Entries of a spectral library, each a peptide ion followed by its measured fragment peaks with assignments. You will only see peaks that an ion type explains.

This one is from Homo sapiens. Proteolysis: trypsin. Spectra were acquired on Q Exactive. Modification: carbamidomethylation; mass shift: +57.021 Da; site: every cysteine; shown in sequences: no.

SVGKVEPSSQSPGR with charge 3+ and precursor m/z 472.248
159.112 / 100.00 "a2"
175.118 / 31.57 "y1"
187.107 / 9.82 "b2"
285.190 / 11.87 "internal-VGK"
329.192 / 34.97 "y3"
416.222 / 72.51 "y4"
544.280 / 10.43 "y5"
600.330 / 13.65 "b6"
606.306 / 34.40 "y12-17^2"
631.312 / 45.68 "y6"
815.388 / 39.36 "y8"
Confidence in the match: very high

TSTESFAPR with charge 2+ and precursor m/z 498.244
161.091 / 16.24 "a2"
171.076 / 10.69 "b2-18"
175.118 / 43.83 "y1"
189.086 / 16.34 "b2"
255.144 / 10.57 "y2-17"
272.124 / 7.23 "b3-18"
272.169 / 18.17 "y2"
343.208 / 20.40 "y3"
490.275 / 33.83 "y4"
577.307 / 100.00 "y5"
688.336 / 8.03 "y6-18"
706.351 / 61.82 "y6"
789.388 / 19.79 "y7-18"
807.396 / 66.22 "y7"
894.425 / 15.74 "y8"
Confidence in the match: very high

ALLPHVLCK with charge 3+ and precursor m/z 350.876
147.112 / 7.74 "y1"
157.133 / 51.12 "a2"
183.148 / 2.22 "internal-LP-28"
185.128 / 21.74 "b2"
199.180 / 10.19 "internal-LL-28"
207.124 / 3.02 "internal-PH-28"
211.143 / 3.06 "internal-LP"
227.175 / 1.87 "internal-LL"
235.118 / 31.67 "internal-PH"
274.120 / 1.87 "internal-LC"
289.132 / 2.68 "y2-18"
307.142 / 16.86 "y2"
420.225 / 18.01 "y3"
433.746 / 5.10 "y7^2"
447.269 / 2.69 "internal-LPHV"
519.293 / 32.30 "y4"
607.299 / 3.35 "internal-PHVLC"
656.351 / 82.67 "y5"
753.404 / 100.00 "y6"
Confidence in the match: very high

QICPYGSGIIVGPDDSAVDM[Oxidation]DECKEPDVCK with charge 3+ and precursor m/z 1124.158
214.155 / 19.43 "a2"
224.139 / 4.09 "b2-18"
242.149 / 16.39 "b2"
307.143 / 15.69 "y2"
384.169 / 16.63 "b3-18"
385.155 / 12.14 "b3-17"
402.179 / 24.40 "b3"
406.210 / 13.18 "y3"
421.154 / 5.23 "internal-CPY"
575.279 / 10.85 "internal-PYGSGI"
618.289 / 40.77 "y5"
729.326 / 3.55 "y6-18"
747.329 / 9.03 "y6"
957.382 / 3.30 "y16^2"
959.430 / 3.93 "b9-17"
1035.459 / 10.61 "y8"
1170.585 / 16.75 "b11-18"
1198.010 / 25.49 "y21^2"
1355.102 / 8.78 "y25^2"
1426.577 / 11.74 "y11"
1541.595 / 6.77 "y12"
2118.855 / 13.35 "y19-64"
2125.813 / 4.77 "y18"
2182.850 / 100.00 "y19"
2281.932 / 41.33 "y20"
2565.115 / 13.65 "y23"
2709.160 / 22.95 "y25"
2969.293 / 81.69 "y27"
Confidence in the match: very high